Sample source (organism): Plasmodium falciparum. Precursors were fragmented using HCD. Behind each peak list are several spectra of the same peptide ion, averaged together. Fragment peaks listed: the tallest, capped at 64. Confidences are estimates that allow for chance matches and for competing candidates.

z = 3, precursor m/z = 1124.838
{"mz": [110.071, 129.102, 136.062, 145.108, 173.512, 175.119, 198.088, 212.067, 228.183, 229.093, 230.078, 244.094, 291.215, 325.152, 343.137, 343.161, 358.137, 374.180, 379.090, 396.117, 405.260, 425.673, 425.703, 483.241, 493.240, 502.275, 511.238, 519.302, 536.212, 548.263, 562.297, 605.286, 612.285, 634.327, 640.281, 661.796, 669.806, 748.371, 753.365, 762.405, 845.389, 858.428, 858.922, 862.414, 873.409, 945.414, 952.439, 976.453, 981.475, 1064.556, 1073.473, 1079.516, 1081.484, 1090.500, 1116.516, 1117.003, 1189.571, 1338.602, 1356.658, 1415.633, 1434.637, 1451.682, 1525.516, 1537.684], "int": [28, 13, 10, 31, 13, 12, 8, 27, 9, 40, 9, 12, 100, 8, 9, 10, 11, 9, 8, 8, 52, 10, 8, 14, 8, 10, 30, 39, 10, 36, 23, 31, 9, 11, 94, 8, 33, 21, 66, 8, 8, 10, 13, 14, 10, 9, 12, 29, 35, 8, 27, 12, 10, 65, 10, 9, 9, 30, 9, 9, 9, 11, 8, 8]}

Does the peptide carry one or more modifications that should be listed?
Yes, report an iTRAQ 4-plex tag on the N-terminus, oxidation on M12 and an iTRAQ 4-plex tag on K26.

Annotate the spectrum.
- y1 +K(itraq4), 291.22
- y2 +N, 405.26
- y3 +N, 519.30
- y4 +D, 634.33
- y5 +N, 748.37
- y6 +N, 862.41
- y7 +N, 976.45
- y8 +N, 1090.50
- y9 +V, 1189.57
- b2 +(itraq4)-DN, 374.18
- b3 +H, 511.24
- b4 +E, 640.28
- b5 +I, 753.37
- b7 +LD, 981.48
- b8++ +N, 548.26
- b9++ +N, 605.29
- b10 +E, 1338.60
- b10++, 669.81
- b11 +I, 1451.68
- y3-NH3, 502.28
- y6-NH3, 845.39
- y8-NH3, 1073.47
- y11-NH3, 1415.63
- a3, 483.24
- a4, 612.29
- int NN, 229.09
- int DN, 230.08
- int NE, 244.09
- int NNN, 343.14
- int LDN, 343.16
- int NNE, 358.14
- imm(H), 110.07
- intact tag, 145.11

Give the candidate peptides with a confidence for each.
(itraq4)-DNHEILDNNEIM(ox)NNNENVNNNNDNNK(itraq4)
Confidence in the match: very high
Other contenders: none

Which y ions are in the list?
y1, y2, y3, y4, y5, y6, y7, y8 and y9.

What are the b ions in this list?
b2, b3, b4, b5, b7, b8, b9, b10 and b11.

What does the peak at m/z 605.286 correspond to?
Ion: b9++. m/z: 605.286. Corresponds to the first 9 residues (DNHEILDNN), charge 2+.